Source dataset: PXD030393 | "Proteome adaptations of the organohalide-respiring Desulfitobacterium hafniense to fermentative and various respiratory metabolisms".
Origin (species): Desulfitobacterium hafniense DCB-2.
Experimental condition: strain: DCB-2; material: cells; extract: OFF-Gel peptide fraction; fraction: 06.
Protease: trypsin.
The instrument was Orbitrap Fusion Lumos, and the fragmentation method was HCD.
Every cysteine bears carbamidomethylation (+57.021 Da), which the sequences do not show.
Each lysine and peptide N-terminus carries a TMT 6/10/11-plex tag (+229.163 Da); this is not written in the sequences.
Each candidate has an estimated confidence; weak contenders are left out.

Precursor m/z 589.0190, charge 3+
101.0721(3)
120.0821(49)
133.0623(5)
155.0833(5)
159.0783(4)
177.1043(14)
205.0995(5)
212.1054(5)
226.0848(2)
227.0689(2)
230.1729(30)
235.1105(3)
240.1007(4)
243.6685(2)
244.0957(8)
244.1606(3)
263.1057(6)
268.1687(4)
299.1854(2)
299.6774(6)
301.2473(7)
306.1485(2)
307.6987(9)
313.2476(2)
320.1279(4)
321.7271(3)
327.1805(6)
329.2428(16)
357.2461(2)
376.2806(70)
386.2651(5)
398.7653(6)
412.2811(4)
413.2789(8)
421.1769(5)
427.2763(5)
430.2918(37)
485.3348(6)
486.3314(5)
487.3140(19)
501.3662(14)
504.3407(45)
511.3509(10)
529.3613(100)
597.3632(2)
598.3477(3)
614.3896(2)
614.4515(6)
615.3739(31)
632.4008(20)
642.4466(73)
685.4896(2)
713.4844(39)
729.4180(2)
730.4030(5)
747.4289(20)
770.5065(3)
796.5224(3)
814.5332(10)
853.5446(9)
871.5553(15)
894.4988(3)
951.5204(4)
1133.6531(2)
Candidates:
  VTVIATGFDQQK (very strong, 99%)
PTMs: only the fixed ones
Precursor error: +9.3 ppm
Explained intensity: 88%
Organism: Desulfitobacterium hafniense
Identified fragments: {"y1": 376.2806, "y2": 504.3407, "y3": 632.4008, "y4": 747.4289, "y5": 894.4988, "y6": 951.5204, "b1": 329.2428, "b2": 430.2918, "b3": 529.3613, "b4": 642.4466, "b5": 713.4844, "b6": 814.5332, "b7": 871.5553, "b9": 1133.6531, "y2-H2O": 486.3314, "y2-NH3": 487.3140, "y2-NH3++": 244.1606, "y3-H2O": 614.3896, "y3-NH3": 615.3739, "y4-H2O": 729.4180, "y4-NH3": 730.4030, "b2-H2O": 412.2811, "b3-H2O": 511.3509, "b6-H2O": 796.5224, "b7-H2O": 853.5446, "a1": 301.2473, "a3": 501.3662, "a4": 614.4515, "a5": 685.4896, "internal TG": 159.0783, "internal GF-CO": 177.1043, "internal GF": 205.0995, "internal FD-CO": 235.1105, "internal DQ": 244.0957, "internal FD": 263.1057, "internal TGF": 306.1485, "internal GFD": 320.1279, "internal TGFD": 421.1769, "Imm-Q": 101.0721, "Imm-F": 120.0821, "tag ion": 230.1729}